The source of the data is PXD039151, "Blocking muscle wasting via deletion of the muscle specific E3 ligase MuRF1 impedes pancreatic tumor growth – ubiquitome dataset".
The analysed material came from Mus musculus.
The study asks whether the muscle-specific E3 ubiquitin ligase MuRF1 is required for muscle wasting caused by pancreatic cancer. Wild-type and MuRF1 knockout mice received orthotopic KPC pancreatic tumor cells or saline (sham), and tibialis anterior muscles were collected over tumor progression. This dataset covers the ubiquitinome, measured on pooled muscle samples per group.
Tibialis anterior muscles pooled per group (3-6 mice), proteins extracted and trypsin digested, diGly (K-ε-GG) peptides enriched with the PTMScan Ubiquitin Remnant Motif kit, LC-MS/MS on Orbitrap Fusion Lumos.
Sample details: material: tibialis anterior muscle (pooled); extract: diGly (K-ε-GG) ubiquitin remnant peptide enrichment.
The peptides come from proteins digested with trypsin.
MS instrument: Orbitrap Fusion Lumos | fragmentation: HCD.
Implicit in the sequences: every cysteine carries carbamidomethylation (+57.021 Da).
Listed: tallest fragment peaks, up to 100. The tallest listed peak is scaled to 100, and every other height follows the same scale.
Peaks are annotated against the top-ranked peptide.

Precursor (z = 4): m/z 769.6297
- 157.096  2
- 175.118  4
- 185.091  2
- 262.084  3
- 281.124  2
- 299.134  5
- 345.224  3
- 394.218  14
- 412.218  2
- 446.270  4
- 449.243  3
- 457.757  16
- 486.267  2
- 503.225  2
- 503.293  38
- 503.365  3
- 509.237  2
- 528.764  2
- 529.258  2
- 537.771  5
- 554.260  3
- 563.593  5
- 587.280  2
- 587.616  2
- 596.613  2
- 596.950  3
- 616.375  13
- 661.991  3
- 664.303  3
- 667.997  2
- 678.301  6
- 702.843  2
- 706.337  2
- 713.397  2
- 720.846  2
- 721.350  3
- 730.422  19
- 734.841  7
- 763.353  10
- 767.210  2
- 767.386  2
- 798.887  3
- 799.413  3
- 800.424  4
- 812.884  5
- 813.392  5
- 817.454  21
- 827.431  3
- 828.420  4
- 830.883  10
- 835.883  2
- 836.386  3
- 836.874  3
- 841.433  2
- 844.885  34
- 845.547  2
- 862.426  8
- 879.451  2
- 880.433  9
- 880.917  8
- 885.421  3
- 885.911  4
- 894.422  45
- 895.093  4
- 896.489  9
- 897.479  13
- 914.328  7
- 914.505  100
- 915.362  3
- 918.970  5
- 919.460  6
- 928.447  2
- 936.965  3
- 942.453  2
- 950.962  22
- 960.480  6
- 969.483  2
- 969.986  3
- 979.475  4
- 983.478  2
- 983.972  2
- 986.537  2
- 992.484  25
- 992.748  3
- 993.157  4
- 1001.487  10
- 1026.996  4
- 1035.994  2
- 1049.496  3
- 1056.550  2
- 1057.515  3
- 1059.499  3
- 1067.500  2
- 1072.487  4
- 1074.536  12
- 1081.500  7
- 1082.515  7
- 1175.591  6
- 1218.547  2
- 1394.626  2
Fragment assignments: 175.12 y_1, 345.22 y_3, 446.27 y_4, 503.29 y_5, 616.38 y_6, 730.42 y_7, 817.45 y_8, 914.51 y_9, 457.76 y_9 2+, 1074.54 y_10, 537.77 y_10 2+, 1175.59 y_11, 813.39 y_21 3+, 394.22 b_4, 1218.55 b_10, 678.30 b_11 2+, 734.84 b_12 2+, 763.35 b_13 2+, 509.24 b_13 3+, 844.89 b_14 2+, 563.59 b_14 3+, 894.42 b_15 2+, 596.61 b_15 3+, 950.96 b_16 2+, 1001.49 b_17 2+, 668.00 b_17 3+, 1081.50 b_18 2+, 486.27 y_5-NH3, 713.40 y_7-NH3, 800.42 y_8-NH3, 896.49 y_9-H2O, 897.48 y_9-NH3, 449.24 y_9-NH3 2+, 1057.52 y_10-NH3, 528.76 y_10-H2O 2+, 529.26 y_10-NH3 2+, 767.39 y_14-NH3 2+, 835.88 b_14-H2O 2+, 885.42 b_15-H2O 2+, 885.91 b_15-NH3 2+, 942.45 b_16-NH3 2+, 992.48 b_17-H2O 2+, 157.10 internal PS-CO, 185.09 internal PS, 262.08 internal TC, 281.12 internal PSN-H2O, 299.13 internal PSN, 412.22 internal PSNL, 596.95 b_15 3+ isotope, 836.39 b_14-H2O 2+ isotope
Proposed sequence: KAGHPFM[Oxidation]W[Trp->Kynurenin]NEHLGYVLTCPSNLGTGLR [70%]; KAGHP[Oxidation]FMW[Trp->Kynurenin]NEHLGYVLTCPSNLGTGLR [10%]
Neutral mass: 3074.490 Da